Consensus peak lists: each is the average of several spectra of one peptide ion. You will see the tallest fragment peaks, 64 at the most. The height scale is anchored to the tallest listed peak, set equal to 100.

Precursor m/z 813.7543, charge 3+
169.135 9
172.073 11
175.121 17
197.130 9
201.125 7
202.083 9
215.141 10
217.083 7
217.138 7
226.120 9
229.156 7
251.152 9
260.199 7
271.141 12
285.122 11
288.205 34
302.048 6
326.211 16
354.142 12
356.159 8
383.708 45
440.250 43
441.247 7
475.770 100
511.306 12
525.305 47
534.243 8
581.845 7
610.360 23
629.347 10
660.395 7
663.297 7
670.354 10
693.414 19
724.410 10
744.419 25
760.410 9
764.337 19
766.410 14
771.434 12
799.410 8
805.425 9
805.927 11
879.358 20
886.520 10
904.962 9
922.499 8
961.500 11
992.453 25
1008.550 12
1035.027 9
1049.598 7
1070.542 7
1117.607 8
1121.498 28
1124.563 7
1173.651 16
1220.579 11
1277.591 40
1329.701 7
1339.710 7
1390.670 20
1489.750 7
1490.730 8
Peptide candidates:
* RLVMEHLAVLGVEIDTEMNNR - almost certain
Molecular formula: C103H175N31O33S2
Calculated monoisotopic mass: 2438.2410 Da
Intensity explained: 56%
Order taken from the database: R1-E5, M18-N20
Ion assignments: [(475.770, "b(8)^2"), (525.305, "b(9)^2"), (383.708, "b(6)^2"), (440.250, "b(7)^2"), (1277.591, "y(11)"), (1121.498, "y(9)"), (992.453, "y(8)"), (610.360, "b(11)^2"), (1390.670, "y(12)"), (879.358, "y(7)"), (764.337, "y(6)"), (175.121, "y(1)"), (766.410, "b(6)"), (1220.579, "y(10)"), (724.410, "b(13)^2"), (629.347, "b(5)"), (251.152, "internal HL"), (1490.730, "y(13) M+1"), (534.243, "y(4)"), (581.845, "b(10)^2"), (1489.750, "y(13)"), (217.083, "internal DT"), (1049.598, "b(9)"), (663.297, "y(5)"), (1124.563, "b(20)-17^2")]

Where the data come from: organism=Escherichia coli. Dissociation method: HCD.